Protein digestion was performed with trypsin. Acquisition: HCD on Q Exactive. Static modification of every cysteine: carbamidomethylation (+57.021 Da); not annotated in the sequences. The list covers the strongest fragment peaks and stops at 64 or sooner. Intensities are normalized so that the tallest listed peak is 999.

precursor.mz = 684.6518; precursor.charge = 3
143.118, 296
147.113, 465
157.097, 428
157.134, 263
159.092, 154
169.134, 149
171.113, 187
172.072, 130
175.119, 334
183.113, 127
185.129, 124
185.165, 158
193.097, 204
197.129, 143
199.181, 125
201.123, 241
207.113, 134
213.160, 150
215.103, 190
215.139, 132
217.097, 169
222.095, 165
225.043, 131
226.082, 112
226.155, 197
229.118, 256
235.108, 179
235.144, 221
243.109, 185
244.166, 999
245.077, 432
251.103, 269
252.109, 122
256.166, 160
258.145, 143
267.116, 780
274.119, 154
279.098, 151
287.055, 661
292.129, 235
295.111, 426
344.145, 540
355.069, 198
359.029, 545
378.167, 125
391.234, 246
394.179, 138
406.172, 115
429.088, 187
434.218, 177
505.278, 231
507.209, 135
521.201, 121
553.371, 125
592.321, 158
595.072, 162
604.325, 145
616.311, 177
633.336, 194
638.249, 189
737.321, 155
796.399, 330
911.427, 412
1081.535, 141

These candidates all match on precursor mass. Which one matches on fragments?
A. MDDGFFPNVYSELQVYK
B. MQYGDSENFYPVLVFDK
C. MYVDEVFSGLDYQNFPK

Option C: MYVDEVFSGLDYQNFPK.

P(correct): 99%
Interpreted peaks:
147.113	y1
226.155	y2-H2O
244.166	y2
258.145	int(SGL)
267.116	a2
274.119	int(FSG-H2O)
292.129	int(FSG)
295.111	b2
344.145	int(VDE)
378.167	int(YVD)
391.234	y3
394.179	b3
406.172	int(YQN)
505.278	y4
507.209	int(YVDE)
521.201	int(DYQN)
616.311	y5-NH3
633.336	y5
638.249	b5
737.321	b6
796.399	y6
911.427	y7
1081.535	y9